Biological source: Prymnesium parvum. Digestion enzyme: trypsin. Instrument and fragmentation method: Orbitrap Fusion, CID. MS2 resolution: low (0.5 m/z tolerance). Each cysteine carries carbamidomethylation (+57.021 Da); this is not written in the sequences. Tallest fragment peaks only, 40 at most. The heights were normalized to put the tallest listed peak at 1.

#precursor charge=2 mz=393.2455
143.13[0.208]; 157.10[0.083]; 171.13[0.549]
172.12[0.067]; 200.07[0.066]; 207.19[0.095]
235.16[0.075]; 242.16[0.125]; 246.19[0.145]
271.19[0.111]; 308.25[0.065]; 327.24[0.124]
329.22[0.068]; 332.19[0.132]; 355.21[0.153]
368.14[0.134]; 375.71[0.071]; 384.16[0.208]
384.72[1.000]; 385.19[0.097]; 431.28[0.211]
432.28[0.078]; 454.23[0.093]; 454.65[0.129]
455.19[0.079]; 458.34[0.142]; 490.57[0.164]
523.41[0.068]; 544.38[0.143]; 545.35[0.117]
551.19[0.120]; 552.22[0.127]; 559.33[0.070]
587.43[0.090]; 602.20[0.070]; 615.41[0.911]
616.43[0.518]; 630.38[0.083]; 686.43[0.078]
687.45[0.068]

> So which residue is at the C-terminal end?
K, that is, lysine.

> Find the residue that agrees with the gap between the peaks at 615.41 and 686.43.
The spacing comes out at 71.02. That corresponds to alanine (A), residue mass 71.04.

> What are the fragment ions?
332.19 -> y(3)+ +GQK | 431.28 -> y(4)+ +V | 544.38 -> y(5)+ +I | 615.41 -> y(6)+ +A | 308.25 -> y(6)++ | 686.43 -> y(7)+ +A | 171.13 -> b(2)+ +VA | 242.16 -> b(3)+ +A | 355.21 -> b(4)+ +I | 454.23 -> b(5)+ +V | 143.13 -> a(2)+ | 327.24 -> a(4)+ | 384.72 -> parent-H2O++ | 432.28 -> y(4)+ isotope

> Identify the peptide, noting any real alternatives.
{"VAAIVGQK": "almost certain"}

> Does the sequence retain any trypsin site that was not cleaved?
No missed cleavages.

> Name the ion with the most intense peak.
Peak at m/z 384.72, assigned parent-H2O++: the whole peptide after loss of water.

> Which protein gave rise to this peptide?
Ankyrin repeat protein (AB1Y20_008051, A0AB34IVI6), residues 416 to 423.